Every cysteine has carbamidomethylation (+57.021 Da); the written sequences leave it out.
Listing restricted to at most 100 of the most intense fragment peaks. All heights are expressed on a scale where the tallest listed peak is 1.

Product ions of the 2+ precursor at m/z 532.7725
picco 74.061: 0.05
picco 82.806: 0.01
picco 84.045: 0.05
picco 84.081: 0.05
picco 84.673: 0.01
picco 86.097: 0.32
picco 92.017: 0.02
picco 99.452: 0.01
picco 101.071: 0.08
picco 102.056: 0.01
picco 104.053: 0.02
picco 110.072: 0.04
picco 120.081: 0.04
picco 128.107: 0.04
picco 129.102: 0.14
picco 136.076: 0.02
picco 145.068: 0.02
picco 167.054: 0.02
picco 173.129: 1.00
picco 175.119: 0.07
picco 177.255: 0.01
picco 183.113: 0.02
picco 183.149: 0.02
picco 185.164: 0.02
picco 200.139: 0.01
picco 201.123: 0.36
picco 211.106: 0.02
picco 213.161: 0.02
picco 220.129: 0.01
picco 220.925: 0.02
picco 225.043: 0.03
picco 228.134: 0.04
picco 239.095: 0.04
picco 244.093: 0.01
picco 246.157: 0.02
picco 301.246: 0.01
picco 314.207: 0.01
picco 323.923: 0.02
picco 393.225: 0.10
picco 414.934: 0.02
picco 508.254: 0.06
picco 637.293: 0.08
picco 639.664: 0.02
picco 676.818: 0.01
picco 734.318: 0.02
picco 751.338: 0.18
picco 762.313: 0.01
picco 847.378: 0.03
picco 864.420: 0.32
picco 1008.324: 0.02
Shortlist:
1. TVLNEDFAR | 99%
Monoisotopic mass: 1063.5298 Da | Precursor error: +0.6 ppm | Share of listed intensity explained: 79% | Bonds covered: 7 of 8 | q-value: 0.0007 | Protein: Uncharacterized protein (LtaPh_2807600, A0A640KKH6) | Organism: Leishmania tarentolae | Order taken from the database: T1-V2
Assigned peaks:
175.119	y1
246.157	y2
393.225	y3
508.254	y4
637.293	y5
751.338	y6
864.420	y7
201.123	b2
314.207	b3
734.318	y6-NH3
183.113	b2-H2O
74.061	a1
173.129	a2
185.164	internal VL-CO
200.139	internal LN-CO
213.161	internal VL
228.134	internal LN
244.093	internal NE
84.045	immonium E-H2O
86.097	immonium L/I
102.056	immonium E
120.081	immonium F

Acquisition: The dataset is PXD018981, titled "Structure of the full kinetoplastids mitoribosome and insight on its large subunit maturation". The study's record names Leishmania tarentolae and Trypanosoma cruzi cruzi. For digestion, trypsin was used. Measured on Q Exactive.